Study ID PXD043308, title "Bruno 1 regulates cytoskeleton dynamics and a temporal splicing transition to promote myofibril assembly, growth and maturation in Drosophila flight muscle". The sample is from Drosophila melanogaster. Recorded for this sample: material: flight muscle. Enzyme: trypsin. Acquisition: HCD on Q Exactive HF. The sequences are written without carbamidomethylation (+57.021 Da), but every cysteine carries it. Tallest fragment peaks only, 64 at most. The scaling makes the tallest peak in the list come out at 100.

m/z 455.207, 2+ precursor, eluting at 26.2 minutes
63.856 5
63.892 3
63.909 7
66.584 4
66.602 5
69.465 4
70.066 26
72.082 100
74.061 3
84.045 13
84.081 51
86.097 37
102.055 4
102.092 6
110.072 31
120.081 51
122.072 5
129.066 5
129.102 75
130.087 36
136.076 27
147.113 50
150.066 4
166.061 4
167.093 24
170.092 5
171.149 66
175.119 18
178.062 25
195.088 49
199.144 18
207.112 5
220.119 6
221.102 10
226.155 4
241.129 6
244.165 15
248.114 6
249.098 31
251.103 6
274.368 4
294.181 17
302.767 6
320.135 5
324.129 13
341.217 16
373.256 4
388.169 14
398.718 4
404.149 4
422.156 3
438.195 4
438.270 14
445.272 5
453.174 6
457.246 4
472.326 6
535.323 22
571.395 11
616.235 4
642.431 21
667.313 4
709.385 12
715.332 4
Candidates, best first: {"GHEEYFK": 0.99}
Mods: none | Chemical formula: C42H56N10O13 | Calculated mass: 908.4028 Da | Share of listed intensity explained: 44% | Backbone bonds with an ion: 5 of 6 | Protein match: LD44267p (Dmel\CG1105, Q9VI53) | Organism: Drosophila melanogaster | Precursor neutral mass: 908.399 Da | Residues the ladder does not order: G1-H2
Peaks accounted for: immonium E-H2O at 84.05, immonium K-NH3 at 84.08, immonium E at 102.06, immonium H at 110.07, immonium F at 120.08, y1-H2O at 129.10, y1-NH3 at 130.09, immonium Y at 136.08, y1 at 147.11, a2 at 167.09, b2 at 195.09, y2 at 294.18, b3 at 324.13, int. EEY-H2O at 404.15, int. EEY at 422.16, b4 at 453.17, y3 at 457.25, b5 at 616.24, y5 at 715.33